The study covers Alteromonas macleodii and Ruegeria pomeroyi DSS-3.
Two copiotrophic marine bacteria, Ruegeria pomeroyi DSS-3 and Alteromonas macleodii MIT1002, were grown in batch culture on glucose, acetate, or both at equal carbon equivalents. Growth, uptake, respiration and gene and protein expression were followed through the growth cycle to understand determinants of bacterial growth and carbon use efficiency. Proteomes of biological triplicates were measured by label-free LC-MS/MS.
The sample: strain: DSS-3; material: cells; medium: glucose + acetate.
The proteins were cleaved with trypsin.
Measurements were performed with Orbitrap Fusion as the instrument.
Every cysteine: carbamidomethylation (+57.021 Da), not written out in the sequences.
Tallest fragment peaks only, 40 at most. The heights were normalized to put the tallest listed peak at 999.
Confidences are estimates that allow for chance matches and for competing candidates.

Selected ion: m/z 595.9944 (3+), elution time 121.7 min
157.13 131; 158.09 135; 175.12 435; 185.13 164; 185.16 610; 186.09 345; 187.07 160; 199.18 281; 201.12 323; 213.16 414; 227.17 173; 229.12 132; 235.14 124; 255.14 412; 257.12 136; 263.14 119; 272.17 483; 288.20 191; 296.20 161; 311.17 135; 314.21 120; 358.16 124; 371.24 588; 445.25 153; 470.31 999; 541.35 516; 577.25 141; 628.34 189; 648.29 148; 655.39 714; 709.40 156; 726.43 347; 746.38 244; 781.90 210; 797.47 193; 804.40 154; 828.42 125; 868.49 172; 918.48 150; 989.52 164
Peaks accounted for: 175.12 [y1] | 272.17 [y2] | 371.24 [y3] | 470.31 [y4] | 541.35 [y5] | 655.39 [y6] | 726.43 [y7] | 797.47 [y8] | 868.49 [y9] | 213.16 [b2] | 314.21 [b3] | 918.48 [b8] | 989.52 [b9] | 158.09 [y1-NH3] | 255.14 [y2-NH3] | 709.40 [y7-NH3] | 296.20 [b3-H2O] | 185.16 [a2] | 186.09 [int(AN)] | 201.12 [int(TV)] | 257.12 [int(AAN)]
Sequence: VLTVKDMMAAANAVVPR, probability 0.99
Modified residues: none
Precursor mass error: -1.5 ppm
Intensity explained: 71%
Bonds covered: 11 of 16
Organism: Ruegeria pomeroyi